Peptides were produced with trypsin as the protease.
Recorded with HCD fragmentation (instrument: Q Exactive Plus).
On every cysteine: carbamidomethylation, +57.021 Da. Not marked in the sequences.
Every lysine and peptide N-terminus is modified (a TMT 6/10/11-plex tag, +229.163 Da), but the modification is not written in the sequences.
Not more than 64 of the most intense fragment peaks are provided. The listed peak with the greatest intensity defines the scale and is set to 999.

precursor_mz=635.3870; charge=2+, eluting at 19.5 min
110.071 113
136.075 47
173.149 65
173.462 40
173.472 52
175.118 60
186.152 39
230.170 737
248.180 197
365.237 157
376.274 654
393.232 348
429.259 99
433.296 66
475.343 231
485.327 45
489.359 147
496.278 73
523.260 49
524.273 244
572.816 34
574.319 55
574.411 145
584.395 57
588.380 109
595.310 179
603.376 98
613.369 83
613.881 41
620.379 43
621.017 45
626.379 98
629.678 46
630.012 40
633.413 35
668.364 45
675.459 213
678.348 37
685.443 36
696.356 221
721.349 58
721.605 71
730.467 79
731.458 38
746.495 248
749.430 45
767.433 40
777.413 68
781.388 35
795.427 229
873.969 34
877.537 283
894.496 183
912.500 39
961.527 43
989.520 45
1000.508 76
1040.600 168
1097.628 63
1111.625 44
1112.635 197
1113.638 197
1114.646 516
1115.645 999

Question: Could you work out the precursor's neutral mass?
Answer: M = (m/z − 1.00728) × 2 = 1268.759 Da.

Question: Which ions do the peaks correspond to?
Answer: immonium Y (136.08) | tag ion (230.17) | a1 (365.24) | y1 (376.27) | b1 (393.23) | y2 (475.34) | a2 (496.28) | b2 (524.27) | y3 (574.41) | b3 (595.31) | precursor-H2O 2+ (626.38) | a4 (668.36) | y4 (675.46) | b4-H2O (678.35) | b4 (696.36) | y5 (746.50) | a5 (767.43) | b5-H2O (777.41) | b5 (795.43) | y6 (877.54) | b6 (894.50)

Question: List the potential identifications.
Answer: YMATVVK - 99%

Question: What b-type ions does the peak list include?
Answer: b1, b2, b3, b4, b5 and b6.

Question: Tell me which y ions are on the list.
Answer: y1, y2, y3, y4, y5 and y6.

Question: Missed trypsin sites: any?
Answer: No site was missed.

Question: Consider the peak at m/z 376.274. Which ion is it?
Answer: The annotation at m/z 376.274 is y1, which stands for the last residue (K), charge 1+.